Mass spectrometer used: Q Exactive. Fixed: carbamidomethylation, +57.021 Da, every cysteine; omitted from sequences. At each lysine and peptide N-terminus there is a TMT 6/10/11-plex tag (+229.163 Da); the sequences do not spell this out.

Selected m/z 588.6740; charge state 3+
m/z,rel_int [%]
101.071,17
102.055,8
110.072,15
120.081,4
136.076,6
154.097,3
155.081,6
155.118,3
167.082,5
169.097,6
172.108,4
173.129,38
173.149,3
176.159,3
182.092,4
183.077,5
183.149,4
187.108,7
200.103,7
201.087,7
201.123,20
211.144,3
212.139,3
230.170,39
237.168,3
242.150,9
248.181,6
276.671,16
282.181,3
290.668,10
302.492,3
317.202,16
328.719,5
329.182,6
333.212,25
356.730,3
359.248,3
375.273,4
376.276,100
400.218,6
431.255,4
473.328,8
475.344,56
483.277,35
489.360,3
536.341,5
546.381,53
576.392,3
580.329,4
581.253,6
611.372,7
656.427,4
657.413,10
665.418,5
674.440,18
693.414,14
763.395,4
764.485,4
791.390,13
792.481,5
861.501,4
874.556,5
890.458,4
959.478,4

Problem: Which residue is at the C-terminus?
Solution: K = lysine.

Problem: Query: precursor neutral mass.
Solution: First m/z − 1.00728, then × 3: 1763.000 Da.

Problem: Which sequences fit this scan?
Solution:
1. SPS(+79.97)PLVSLQAVK | 0.98

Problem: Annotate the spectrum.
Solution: 376.276 (y1), 475.344 (y2), 546.381 (y3), 674.440 (y4), 874.556 (y6), 317.202 (b1), 581.253 (b3), 791.390 (b5), 890.458 (b6), 359.248 (y1-NH3), 656.427 (y4-H2O), 657.413 (y4-NH3), 483.277 (b3-H3PO4), 580.329 (b4-H3PO4), 693.414 (b5-H3PO4), 792.481 (b6-H3PO4), 959.478 (b7-H2O), 763.395 (a5), 169.097 (internal VS-H2O), 172.108 (internal QA-CO), 173.129 (internal SL-CO), 183.149 (internal PL-CO), 187.108 (internal VS), 200.103 (internal QA), 201.123 (internal SL), 211.144 (internal PL), 242.150 (internal LQ), 329.182 (internal SLQ), 400.218 (internal SLQA), 101.071 (imm(Q)), 230.170 (cleaved tag)

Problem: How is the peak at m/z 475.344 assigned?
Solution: The peak at m/z 475.344 belongs to y2, i.e. the last 2 residues (VK), charge 1+.

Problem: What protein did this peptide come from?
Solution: BLOC-2 complex member HPS5 (HPS5, Q9UPZ3), residues 532 to 543.